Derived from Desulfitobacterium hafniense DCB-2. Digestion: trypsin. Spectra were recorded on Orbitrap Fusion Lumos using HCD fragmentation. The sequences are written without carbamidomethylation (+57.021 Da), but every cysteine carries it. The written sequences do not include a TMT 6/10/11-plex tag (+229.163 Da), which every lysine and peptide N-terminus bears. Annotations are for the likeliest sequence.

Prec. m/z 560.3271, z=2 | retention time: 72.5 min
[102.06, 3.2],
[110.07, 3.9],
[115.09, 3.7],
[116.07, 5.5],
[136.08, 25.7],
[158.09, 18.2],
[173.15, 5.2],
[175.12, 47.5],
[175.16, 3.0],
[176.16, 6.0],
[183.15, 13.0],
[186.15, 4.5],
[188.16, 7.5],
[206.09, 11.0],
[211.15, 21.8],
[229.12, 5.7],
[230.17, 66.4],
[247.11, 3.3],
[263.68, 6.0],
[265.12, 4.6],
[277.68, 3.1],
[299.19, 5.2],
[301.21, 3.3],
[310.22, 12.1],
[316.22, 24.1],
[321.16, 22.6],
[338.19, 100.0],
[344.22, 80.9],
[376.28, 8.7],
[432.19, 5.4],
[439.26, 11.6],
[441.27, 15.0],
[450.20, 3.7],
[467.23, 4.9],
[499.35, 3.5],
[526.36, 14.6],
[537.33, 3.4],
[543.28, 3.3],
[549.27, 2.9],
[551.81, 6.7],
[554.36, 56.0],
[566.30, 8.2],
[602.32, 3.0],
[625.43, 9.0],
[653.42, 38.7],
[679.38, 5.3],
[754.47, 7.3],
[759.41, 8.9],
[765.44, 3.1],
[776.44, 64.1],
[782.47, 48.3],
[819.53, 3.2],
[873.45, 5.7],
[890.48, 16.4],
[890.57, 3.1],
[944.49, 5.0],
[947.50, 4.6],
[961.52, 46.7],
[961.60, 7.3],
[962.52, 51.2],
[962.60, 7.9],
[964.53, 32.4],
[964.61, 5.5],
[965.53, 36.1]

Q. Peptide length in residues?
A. A total of 7 residues.

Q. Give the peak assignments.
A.
175.12,y(1)
338.19,y(2)
467.23,y(3)
566.30,y(4)
679.38,y(5)
776.44,y(6)
344.22,b(1)
441.27,b(2)
554.36,b(3)
653.42,b(4)
782.47,b(5)
158.09,y(1)-NH3
321.16,y(2)-NH3
450.20,y(3)-NH3
549.27,y(4)-NH3
759.41,y(6)-NH3
537.33,b(3)-NH3
765.44,b(5)-NH3
316.22,a(1)
526.36,a(3)
625.43,a(4)
754.47,a(5)
551.81,prec-NH3++
183.15,internal PL-CO
211.15,internal PL
229.12,internal VE
310.22,internal PLV
439.26,internal PLVE
602.32,internal PLVEY
102.06,immonium E
136.08,immonium Y
230.17,whole tag

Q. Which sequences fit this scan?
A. NPLVEYR
P(correct): 0.99

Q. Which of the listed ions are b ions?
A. b1, b2, b3, b4 and b5.

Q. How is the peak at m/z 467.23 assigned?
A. m/z 467.23 is identified as y(3), representing the last 3 residues (EYR), charge 1+.